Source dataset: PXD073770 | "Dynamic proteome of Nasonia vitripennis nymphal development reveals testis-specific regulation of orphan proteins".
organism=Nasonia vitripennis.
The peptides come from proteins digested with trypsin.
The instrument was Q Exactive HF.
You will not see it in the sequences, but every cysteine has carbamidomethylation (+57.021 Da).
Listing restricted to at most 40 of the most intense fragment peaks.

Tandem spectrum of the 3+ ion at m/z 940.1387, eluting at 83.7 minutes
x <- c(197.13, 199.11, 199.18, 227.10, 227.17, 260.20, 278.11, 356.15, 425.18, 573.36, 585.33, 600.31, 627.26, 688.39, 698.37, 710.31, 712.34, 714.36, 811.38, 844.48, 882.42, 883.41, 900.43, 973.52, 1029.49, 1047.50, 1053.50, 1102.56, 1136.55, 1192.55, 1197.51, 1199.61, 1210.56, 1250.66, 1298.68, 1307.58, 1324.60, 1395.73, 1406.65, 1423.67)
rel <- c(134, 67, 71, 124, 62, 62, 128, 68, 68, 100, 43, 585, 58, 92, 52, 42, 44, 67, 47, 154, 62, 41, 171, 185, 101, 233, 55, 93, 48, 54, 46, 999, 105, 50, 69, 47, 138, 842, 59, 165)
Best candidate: LLTQEEGEFYNVPVPEEGVDLAELK (confident)
Modifications: none
Chemical formula: C127H196N28O44
Theoretical neutral mass: 2817.3960 Da
Matched intensity: 94%
Bond coverage: 16 of 24
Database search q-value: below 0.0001
From protein: Protein kinase C (100116629, A0A7M7LQG2)
Protein positions: 283-307
Taxon: Nasonia vitripennis
Neutral mass: 2817.394 Da
Fragment ions:
1199.61 y11
1395.73 y13
600.31 y11^2
1047.50 b9
973.52 y9
900.43 b8
1423.67 b12
844.48 y8
1324.60 b11
197.13 internal VP
278.11 internal YN
227.10 internal PE
1210.56 b10
1029.49 b9-18
573.36 y5
1102.56 y10
688.39 y6
199.18 a2
1298.68 y12
356.15 internal PEE
425.18 internal FYN
199.11 internal PE-28
714.36 b6
227.17 b2
260.20 y2
882.42 b8-18
1406.65 b12-17
627.26 internal PEEGVD
1192.55 b10-18
698.37 y13^2
1307.58 b11-17
585.33 b5
883.41 b8-17